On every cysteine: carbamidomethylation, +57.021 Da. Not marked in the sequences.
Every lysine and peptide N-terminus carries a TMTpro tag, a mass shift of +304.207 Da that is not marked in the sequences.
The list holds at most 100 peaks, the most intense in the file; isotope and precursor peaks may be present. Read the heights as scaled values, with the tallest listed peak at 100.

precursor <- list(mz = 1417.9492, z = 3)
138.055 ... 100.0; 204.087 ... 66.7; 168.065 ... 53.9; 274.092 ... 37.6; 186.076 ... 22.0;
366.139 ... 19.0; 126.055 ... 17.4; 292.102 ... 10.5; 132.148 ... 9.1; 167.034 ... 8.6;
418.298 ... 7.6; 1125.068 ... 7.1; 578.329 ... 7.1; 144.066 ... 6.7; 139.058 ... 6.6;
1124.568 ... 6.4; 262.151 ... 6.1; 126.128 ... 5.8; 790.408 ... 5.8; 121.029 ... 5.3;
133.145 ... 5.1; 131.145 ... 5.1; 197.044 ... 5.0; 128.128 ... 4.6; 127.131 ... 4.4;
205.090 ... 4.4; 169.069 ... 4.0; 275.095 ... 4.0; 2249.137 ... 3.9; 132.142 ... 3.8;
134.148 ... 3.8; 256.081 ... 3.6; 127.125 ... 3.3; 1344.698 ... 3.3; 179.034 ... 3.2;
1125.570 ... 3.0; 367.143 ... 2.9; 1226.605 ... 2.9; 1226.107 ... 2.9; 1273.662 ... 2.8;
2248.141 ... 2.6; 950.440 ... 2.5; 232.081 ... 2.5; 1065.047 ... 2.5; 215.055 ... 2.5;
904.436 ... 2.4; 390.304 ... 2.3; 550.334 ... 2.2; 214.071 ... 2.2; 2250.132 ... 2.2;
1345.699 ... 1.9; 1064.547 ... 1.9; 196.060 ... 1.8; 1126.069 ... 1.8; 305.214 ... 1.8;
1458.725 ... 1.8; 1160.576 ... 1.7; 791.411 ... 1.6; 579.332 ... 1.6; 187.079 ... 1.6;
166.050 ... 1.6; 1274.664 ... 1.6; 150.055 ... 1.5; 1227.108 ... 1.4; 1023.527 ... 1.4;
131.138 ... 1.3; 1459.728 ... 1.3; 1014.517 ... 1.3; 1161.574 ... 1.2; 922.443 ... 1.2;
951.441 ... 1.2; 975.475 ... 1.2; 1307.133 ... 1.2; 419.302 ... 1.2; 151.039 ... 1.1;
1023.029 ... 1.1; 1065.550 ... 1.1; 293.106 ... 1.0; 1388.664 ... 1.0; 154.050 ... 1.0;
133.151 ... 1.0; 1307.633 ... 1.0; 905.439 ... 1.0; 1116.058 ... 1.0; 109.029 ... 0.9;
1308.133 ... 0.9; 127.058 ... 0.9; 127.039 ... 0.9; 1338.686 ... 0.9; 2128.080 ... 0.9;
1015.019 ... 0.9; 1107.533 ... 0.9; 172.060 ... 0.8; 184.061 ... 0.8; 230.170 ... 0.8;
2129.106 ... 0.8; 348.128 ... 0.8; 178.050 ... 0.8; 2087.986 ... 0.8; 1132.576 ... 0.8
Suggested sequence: LCPDCPLLAPLN[+2204.7724]DSR selected as M+2
Reliability: very likely
Mods: an N-glycan of composition HexNAc4Hex5NeuAc2 on N12
Intensity explained: 85%
Bond coverage: 8 of 14
Taxon: Bos taurus
Observed mass: 4250.826 Da (M+2 peak)
Residues the ladder does not order: P3-D4, P6-L7, P10-D13, S14-R15
Explained peaks: HexNAc fragment at 138.055 | HexNAc at 204.087 | HexNAc-2H2O at 168.065 | NeuAc-H2O at 274.092 | HexNAc-H2O at 186.076 | HexHexNAc at 366.139 | NeuAc at 292.102 | tag reporter at 132.148 | b1 at 418.298 | Y1^2+ 13C at 1125.068 | b2 at 578.329 | HexNAc fragment at 144.066 | HexNAc fragment 13C at 139.058 | Y1^2+ at 1124.568 | y2 at 262.151 | tag reporter at 126.128 | b4 at 790.408 | tag reporter at 133.145 | tag reporter at 131.145 | tag reporter at 128.128 | tag reporter at 127.131 | HexNAc 13C at 205.090 | HexNAc-2H2O 13C at 169.069 | NeuAc-H2O 13C at 275.095 | Y1 13C at 2249.137 | tag reporter at 132.142 | tag reporter at 134.148 | tag reporter at 127.125 | b9 at 1344.698 | Y1^2+ 13C2 at 1125.570 | HexHexNAc 13C at 367.143 | Y2^2+ 13C at 1226.605 | Y2^2+ at 1226.107 | b8 at 1273.662 | Y1 at 2248.141 | b5 at 950.440 | a1 at 390.304 | a2 at 550.334 | Y1 13C2 at 2250.132 | b9 13C at 1345.699 | Y1^2+ 13C3 at 1126.069 | whole tag at 305.214 | b7 at 1160.576 | b4 13C at 791.411 | b2 13C at 579.332 | HexNAc-H2O 13C at 187.079 | b8 13C at 1274.664 | Y2^2+ 13C2 at 1227.108 | Y0^2+ 13C at 1023.527 | tag reporter at 131.138 | b7 13C at 1161.574 | a5 at 922.443 | b5 13C at 951.441 | Y3^2+ at 1307.133 | b1 13C at 419.302 | Y0^2+ at 1023.029 | NeuAc 13C at 293.106 | tag reporter at 133.151 | Y3^2+ 13C at 1307.633 | Y3^2+ 13C2 at 1308.133 | a7 at 1132.576

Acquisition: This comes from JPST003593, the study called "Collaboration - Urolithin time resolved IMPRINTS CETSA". Sampled organism(s): Homo sapiens. Conditions of this sample: strain: HEK293; material: cells; fraction: 8. Enzyme: trypsin. Instrument and fragmentation method: Q Exactive, HCD.